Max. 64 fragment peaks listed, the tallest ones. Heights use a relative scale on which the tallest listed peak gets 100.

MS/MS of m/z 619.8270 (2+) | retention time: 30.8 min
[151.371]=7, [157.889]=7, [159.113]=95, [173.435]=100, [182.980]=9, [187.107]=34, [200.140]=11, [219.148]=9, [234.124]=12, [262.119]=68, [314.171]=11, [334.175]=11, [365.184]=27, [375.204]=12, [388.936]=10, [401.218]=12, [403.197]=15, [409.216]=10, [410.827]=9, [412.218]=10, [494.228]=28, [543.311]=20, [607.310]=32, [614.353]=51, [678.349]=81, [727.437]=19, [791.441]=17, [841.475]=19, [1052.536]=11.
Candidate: SVFNIAIEM(ox)AK
Conf.: firm, 99%
Chemical formula: C55H91N13O17S; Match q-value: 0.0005; Protein match: Phosphoglucomutase (pgmA, Q183L5); Location: 285-295; Taxon: Clostridioides difficile; Stretches of unproven order: S1-V2, N4-I5, M9-K11
Fragment matches:
y3: 365.184
y4: 494.228
y5: 607.310
y6: 678.349
y9: 1052.536
b2: 187.107
b3: 334.175
y2-H2O: 200.140
y5-CH4SO: 543.311
y6-CH4SO: 614.353
y7-CH4SO: 727.437
y8-CH4SO: 841.475
a2: 159.113
internal FN-CO: 234.124
internal FN: 262.119
internal AIE: 314.171
internal FNI: 375.204

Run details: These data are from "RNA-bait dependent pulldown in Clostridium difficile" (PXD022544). Organism of origin: Clostridioides difficile 630. Conditions of this sample: strain: 630; material: cell lysate; extract: RNA-bait pull-down eluate (streptavidin beads). Proteins were digested with trypsin. Instrument and fragmentation method: Orbitrap Fusion, HCD.